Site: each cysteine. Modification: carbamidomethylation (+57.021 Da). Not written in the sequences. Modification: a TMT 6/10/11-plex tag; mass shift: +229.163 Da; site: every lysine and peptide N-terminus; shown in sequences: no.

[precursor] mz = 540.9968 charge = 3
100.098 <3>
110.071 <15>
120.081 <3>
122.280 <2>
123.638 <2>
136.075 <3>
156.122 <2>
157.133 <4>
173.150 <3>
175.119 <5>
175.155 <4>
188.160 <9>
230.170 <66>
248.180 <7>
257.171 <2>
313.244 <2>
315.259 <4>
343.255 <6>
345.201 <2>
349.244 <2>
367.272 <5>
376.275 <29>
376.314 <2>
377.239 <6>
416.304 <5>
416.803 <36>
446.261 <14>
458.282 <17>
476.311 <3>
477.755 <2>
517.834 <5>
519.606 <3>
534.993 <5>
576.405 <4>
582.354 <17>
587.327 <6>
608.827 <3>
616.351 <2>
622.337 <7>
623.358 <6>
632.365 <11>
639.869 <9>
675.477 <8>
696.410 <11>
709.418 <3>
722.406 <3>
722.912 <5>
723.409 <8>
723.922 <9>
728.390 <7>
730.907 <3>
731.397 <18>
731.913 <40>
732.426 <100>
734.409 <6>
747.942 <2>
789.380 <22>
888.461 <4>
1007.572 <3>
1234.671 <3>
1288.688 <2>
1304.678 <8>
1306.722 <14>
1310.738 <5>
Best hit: LN(deam)ESDVKK - 0.99
Formula: C63[13C]12H128N13[15N]3O22; Calculated monoisotopic mass: 1619.9703 Da; Precursor mass error: -1.0 ppm; Bond coverage: 6 of 7; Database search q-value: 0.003; Observed mass: 1619.969 Da
Annotation: 376.275 is y1+, 367.272 is y2++, 416.803 is y3++, 517.834 is y5++, 582.354 is y6++, 639.869 is y7++, 343.255 is b1+, 458.282 is b2+, 587.327 is b3+, 789.380 is b5+, 888.461 is b6+, 623.358 is b7++, 315.259 is a1+, 534.993 is prec-H2O+++, 230.170 is tag ion

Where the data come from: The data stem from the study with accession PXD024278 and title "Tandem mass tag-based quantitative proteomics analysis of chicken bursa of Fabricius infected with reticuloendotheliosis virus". Sample from Gallus gallus. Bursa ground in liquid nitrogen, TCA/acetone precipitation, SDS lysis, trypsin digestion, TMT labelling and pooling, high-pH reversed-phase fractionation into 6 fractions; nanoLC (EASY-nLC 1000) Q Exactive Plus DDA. The sample: strain: specific-pathogen-free chicken; material: bursa of Fabricius; fraction: 8. Digestion of the proteins employed trypsin. Tandem mass spectra were obtained on Q Exactive Plus by means of HCD fragmentation.